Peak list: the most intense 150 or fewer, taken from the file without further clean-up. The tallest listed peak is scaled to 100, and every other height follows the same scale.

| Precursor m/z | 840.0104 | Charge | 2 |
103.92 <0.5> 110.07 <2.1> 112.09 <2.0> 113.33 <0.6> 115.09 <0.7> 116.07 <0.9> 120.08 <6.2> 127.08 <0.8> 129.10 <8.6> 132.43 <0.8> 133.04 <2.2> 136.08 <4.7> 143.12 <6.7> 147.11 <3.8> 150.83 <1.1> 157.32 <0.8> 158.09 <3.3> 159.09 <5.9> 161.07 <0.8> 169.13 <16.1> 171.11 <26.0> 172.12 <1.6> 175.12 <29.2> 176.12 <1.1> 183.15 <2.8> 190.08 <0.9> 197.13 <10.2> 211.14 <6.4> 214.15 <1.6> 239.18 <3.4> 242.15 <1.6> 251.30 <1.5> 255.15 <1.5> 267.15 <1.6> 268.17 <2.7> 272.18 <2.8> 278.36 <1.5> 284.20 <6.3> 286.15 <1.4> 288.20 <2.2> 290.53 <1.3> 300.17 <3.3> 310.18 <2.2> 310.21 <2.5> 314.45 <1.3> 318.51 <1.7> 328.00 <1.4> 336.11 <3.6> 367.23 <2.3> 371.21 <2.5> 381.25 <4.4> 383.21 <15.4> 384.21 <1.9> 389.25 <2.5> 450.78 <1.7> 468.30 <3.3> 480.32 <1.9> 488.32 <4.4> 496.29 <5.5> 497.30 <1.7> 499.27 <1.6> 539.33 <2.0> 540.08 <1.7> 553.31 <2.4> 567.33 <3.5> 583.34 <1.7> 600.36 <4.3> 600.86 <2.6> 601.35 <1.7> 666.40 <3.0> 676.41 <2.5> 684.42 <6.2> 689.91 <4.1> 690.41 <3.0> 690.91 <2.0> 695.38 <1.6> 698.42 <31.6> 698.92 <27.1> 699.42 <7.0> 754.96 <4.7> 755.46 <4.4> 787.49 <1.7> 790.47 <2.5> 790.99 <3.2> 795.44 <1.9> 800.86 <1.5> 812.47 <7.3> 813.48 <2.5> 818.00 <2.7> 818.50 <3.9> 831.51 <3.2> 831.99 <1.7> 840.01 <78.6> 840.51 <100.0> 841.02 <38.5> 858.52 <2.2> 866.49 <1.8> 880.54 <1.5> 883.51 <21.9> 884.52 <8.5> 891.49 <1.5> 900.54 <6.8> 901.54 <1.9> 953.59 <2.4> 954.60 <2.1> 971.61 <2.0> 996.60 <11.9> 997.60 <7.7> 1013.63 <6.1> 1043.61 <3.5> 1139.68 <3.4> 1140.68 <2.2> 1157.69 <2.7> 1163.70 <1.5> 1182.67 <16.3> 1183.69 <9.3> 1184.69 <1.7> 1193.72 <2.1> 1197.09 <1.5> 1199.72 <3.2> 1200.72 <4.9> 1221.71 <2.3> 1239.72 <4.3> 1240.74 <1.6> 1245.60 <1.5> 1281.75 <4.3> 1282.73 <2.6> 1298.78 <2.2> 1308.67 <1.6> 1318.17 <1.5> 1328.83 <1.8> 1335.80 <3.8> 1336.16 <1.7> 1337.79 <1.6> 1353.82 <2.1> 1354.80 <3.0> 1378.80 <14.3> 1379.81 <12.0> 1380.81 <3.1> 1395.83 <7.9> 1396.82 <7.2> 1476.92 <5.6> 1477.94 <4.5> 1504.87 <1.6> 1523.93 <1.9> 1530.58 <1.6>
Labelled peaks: 175.12 -> y1, 288.20 -> y2, 389.25 -> y3, 488.32 -> y4, 900.54 -> y8, 450.78 -> y8^2+, 1013.63 -> y9, 1199.72 -> y10, 600.36 -> y10^2+, 1298.78 -> y11, 1395.83 -> y12, 698.42 -> y12^2+, 754.96 -> y13^2+, 790.47 -> y14^2+, 171.11 -> b2, 284.20 -> b3, 381.25 -> b4, 480.32 -> b5, 666.40 -> b6, 158.09 -> y1-NH3, 684.42 -> y6-NH3, 812.47 -> y7-NH3, 883.51 -> y8-NH3, 996.60 -> y9-NH3, 1182.67 -> y10-NH3, 1281.75 -> y11-NH3, 1378.80 -> y12-NH3, 689.91 -> y12-NH3^2+, 143.12 -> a2, 831.51 -> prec-NH3^2+, 840.01 -> prec^2+, 169.13 -> PV-CO internal, 183.15 -> LP-CO internal, 197.13 -> PV internal, 211.14 -> LP internal, 272.18 -> WL-CO internal, 286.15 -> VW internal, 300.17 -> WL internal, 310.21 -> LPV internal, 383.21 -> PVW internal, 496.29 -> LPVW internal, 499.27 -> WLAQ internal, 567.33 -> PVWLA internal, 112.09 -> imm. R-NH3, 159.09 -> imm. W, 172.12 -> b2 isotope, 176.12 -> y1 isotope, 384.21 -> PVW internal isotope, 497.30 -> LPVW internal isotope, 600.86 -> y10^2+ isotope, 690.41 -> y12-NH3^2+ isotope, 698.92 -> y12^2+ isotope, 699.42 -> y12^2+ 2nd isotope, 755.46 -> y13^2+ isotope, 813.48 -> y7-NH3 isotope, 840.51 -> prec^2+ isotope, 841.02 -> prec^2+ 2nd isotope, 884.52 -> y8-NH3 isotope, 901.54 -> y8 isotope, 997.60 -> y9-NH3 isotope, 1183.69 -> y10-NH3 isotope, 1184.69 -> y10-NH3 2nd isotope, 1379.81 -> y12-NH3 isotope, 1380.81 -> y12-NH3 2nd isotope
Peptide candidates:
1. VALPVWLAQGRVTIR, probability 99%
Modified residues: none
Calculated monoisotopic mass: 1678.0042 Da
Error: +1.2 ppm
Measured neutral mass: 1678.006 Da
Order not fixed by the main ion series: A8-R11

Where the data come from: Recorded for this sample: run type: standard. Fragmentation was carried out by HCD. The peptides are synthetic standards.